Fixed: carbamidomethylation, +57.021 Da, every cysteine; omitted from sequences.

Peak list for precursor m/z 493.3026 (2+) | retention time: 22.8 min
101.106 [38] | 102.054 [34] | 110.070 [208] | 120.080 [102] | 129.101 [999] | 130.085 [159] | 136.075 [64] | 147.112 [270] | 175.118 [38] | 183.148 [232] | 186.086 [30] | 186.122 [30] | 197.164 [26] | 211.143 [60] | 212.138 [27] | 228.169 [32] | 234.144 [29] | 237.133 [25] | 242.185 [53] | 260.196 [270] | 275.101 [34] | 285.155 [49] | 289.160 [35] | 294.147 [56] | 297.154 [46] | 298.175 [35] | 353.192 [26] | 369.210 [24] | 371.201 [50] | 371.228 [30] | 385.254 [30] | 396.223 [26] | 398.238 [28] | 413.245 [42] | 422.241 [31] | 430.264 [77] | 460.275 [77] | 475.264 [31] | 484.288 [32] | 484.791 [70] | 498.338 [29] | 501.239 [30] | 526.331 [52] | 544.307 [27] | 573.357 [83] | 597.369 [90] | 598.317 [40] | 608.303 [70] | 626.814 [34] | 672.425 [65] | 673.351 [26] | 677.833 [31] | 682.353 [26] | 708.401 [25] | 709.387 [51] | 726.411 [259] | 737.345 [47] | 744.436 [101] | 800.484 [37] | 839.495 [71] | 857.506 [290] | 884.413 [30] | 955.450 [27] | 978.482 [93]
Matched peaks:
- 129.101: y1-H2O
- 857.506: y8
- 260.196: y2
- 147.112: y1
- 726.411: b7
- 130.085: y1-NH3
- 597.369: b6
- 573.357: y5
- 460.275: y4
- 839.495: b8
- 484.791: p-NH3++
- 672.425: y6
- 242.185: y2-H2O
- 526.331: b5
- 709.387: b7-NH3
- 285.155: internal GQV
- 297.154: b3-NH3
- 413.245: b4
- 101.106: a1
- 800.484: y7
- 102.054: immonium E
- 385.254: a4
- 371.228: y3-H2O
- 186.122: b2
- 186.086: internal GQ
- 498.338: a5
- 398.238: internal GQVL
- 396.223: b4-NH3
- 708.401: b7-H2O
Rank 1: KGQVLAEIK [almost certain]
Formula: C44H80N12O13
Precursor mass error: -6.2 ppm
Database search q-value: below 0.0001
Source protein: Efflux transporter, RND family, MFP subunit (Fjoh_4294, A5FBX5)
Location: 92-100
Observed mass: 984.591 Da
Order not shown by the fragments: none
Another precursor seems to contribute: VKPISAFEADM[+15.9949]KK (3+), giving b2 228.169, y3 422.241, y5 608.303, y6 737.345, y7 884.413, y8 955.450

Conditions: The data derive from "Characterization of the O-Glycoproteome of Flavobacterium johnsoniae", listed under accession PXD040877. Taxon: Flavobacterium johnsoniae UW101. The sample was digested using trypsin. MS used: Orbitrap Fusion Lumos.